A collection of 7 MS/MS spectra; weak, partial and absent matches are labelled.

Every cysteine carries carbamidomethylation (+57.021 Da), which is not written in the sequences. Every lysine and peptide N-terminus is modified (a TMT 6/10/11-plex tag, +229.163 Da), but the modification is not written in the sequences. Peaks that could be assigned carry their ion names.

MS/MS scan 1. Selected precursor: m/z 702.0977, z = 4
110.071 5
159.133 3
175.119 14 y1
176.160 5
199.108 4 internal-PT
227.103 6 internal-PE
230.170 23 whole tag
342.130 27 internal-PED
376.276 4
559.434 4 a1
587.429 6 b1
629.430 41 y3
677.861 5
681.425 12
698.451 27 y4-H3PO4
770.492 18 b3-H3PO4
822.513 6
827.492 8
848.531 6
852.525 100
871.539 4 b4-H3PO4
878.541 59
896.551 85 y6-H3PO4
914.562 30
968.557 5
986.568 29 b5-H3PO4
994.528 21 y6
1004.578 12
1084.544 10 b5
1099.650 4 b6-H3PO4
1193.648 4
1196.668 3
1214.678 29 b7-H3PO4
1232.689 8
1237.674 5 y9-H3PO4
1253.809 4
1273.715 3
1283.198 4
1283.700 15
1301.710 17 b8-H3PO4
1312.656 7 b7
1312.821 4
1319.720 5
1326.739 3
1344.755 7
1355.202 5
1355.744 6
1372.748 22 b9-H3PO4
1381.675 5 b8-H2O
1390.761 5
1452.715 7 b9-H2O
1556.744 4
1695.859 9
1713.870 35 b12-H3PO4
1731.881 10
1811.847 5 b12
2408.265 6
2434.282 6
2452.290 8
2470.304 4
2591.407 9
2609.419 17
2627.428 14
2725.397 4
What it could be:
1. KNS[Phospho]TDLDSAPEDPTS[Phospho]PKR (prob. 0.75)
2. KNST[Phospho]DLDSAPEDPTS[Phospho]PKR (prob. 0.15)
3. KNSTDLDS[Phospho]APEDPTS[Phospho]PKR (prob. 0.10)
The doubt is over which residue is modified.

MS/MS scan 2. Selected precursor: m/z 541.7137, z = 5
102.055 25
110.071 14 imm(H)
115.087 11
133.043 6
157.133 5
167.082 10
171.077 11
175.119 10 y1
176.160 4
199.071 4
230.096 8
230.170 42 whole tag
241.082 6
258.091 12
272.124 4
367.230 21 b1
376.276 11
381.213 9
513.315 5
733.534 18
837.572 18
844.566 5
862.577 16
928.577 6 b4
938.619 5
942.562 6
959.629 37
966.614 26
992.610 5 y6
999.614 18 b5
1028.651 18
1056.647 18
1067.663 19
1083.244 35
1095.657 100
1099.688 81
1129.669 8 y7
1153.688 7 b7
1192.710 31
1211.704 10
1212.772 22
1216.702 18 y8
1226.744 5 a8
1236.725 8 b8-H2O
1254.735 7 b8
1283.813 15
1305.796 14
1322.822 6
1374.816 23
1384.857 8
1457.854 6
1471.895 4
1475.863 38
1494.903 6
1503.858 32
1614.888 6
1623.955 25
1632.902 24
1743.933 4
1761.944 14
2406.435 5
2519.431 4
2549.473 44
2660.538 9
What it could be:
1. HFGKAPGTPHSHTKPYVR (prob. 0.90)

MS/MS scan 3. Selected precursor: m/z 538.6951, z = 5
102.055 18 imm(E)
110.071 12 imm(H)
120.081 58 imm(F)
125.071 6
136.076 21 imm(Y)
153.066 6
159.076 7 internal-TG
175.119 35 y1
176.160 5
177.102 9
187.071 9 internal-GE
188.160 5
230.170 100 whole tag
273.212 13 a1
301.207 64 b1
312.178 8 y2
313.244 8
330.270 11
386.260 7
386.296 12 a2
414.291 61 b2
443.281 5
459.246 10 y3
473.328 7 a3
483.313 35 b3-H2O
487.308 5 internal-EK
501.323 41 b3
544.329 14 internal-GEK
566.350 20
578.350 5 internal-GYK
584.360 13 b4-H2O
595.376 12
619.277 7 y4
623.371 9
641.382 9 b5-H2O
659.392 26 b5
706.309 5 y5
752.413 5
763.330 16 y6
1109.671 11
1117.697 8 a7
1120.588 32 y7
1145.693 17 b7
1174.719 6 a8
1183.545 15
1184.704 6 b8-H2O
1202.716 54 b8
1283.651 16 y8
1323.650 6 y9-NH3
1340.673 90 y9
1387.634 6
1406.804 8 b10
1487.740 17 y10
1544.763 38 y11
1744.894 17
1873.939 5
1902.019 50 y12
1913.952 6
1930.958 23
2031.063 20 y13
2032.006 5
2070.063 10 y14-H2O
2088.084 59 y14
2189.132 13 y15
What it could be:
1. ALSTGEKGFGYKGSCFHR (prob. 0.99)

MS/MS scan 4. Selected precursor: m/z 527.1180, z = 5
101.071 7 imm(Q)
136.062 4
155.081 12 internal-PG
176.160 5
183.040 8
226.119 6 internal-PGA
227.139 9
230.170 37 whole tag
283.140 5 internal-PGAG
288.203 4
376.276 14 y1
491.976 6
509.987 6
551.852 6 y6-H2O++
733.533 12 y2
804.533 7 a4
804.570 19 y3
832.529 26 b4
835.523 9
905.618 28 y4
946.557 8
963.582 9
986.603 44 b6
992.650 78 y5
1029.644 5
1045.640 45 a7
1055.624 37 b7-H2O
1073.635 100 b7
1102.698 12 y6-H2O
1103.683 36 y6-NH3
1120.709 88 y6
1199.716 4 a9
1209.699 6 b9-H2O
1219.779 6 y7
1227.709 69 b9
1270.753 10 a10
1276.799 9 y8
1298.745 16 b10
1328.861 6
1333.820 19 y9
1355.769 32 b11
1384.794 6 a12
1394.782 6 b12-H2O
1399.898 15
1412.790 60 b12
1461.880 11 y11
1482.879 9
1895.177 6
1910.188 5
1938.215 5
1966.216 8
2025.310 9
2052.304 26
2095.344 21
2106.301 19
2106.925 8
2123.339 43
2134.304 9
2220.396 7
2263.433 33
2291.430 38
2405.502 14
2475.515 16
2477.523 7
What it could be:
1. KTGSPGSPGAGGVQSTAKK (prob. 0.99)

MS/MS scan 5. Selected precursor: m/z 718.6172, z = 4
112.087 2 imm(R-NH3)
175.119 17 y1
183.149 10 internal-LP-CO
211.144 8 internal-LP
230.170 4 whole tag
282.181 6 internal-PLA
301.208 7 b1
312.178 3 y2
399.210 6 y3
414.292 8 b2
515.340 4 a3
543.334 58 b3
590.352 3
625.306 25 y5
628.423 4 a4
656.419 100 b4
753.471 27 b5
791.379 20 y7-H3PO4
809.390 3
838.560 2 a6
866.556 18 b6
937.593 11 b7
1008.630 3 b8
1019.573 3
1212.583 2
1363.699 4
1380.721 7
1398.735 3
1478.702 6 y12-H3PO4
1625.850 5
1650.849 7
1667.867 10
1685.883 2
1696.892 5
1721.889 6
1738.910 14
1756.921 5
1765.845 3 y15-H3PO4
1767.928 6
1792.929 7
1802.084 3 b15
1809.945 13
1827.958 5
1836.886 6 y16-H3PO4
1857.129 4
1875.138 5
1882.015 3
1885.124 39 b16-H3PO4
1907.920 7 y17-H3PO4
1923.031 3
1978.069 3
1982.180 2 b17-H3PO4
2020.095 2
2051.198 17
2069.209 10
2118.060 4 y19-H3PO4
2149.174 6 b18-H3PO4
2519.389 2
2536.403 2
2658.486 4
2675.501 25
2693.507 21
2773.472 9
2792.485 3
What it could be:
1. ALELPLAASSIPRPRT[Phospho]PS[Phospho]PESHR (prob. 0.65)
2. ALELPLAAS[Phospho]SIPRPRTPS[Phospho]PESHR (prob. 0.15)
3. ALELPLAAS[Phospho]SIPRPRT[Phospho]PSPESHR (prob. 0.10)
4. ALELPLAASS[Phospho]IPRPRTPS[Phospho]PESHR (prob. 0.05)
The doubt is over which residue is modified.

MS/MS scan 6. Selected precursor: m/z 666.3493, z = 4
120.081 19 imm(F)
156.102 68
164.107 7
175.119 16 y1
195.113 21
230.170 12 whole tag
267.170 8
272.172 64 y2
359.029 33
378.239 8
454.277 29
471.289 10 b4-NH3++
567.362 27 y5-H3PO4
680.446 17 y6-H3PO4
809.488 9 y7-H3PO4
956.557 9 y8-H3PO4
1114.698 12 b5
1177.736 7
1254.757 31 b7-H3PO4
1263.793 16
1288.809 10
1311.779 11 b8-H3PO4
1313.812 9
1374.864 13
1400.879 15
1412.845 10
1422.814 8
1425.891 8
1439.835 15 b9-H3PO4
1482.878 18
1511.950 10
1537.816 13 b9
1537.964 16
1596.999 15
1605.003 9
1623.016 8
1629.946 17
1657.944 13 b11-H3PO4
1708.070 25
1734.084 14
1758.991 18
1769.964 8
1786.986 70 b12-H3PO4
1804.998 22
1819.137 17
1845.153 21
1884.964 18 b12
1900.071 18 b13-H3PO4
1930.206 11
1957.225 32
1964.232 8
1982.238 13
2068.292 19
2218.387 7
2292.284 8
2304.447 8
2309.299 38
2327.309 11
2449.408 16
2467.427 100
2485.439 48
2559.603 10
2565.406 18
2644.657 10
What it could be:
1. ELEKRAS[Phospho]GQAFELILS[Phospho]PR (prob. 0.99)

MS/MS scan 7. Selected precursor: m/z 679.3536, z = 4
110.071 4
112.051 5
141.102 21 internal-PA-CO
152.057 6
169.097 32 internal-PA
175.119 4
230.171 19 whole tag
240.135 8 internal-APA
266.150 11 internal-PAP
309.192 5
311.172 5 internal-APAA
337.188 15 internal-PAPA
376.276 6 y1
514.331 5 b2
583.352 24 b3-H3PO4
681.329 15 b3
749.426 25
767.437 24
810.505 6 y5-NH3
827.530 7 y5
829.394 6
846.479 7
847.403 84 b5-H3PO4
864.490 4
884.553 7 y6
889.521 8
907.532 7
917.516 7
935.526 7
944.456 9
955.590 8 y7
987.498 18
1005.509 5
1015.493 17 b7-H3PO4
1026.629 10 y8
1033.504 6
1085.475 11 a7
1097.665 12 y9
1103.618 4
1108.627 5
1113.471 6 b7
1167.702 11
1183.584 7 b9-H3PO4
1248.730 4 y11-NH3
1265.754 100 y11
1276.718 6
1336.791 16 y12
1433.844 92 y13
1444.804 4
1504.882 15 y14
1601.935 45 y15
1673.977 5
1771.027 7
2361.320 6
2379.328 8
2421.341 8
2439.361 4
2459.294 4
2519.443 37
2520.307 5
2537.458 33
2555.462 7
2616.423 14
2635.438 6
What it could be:
1. QRS[Phospho]PS[Phospho]PAPAPAPAAAAGPPTRK (prob. 0.98)

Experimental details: Sampled organism(s): Homo sapiens. Digestion of the proteins employed trypsin. Mass spectrometer: Q Exactive HF-X. Processing: isotope clusters collapsed and converted to charge 1; other peaks left as measured.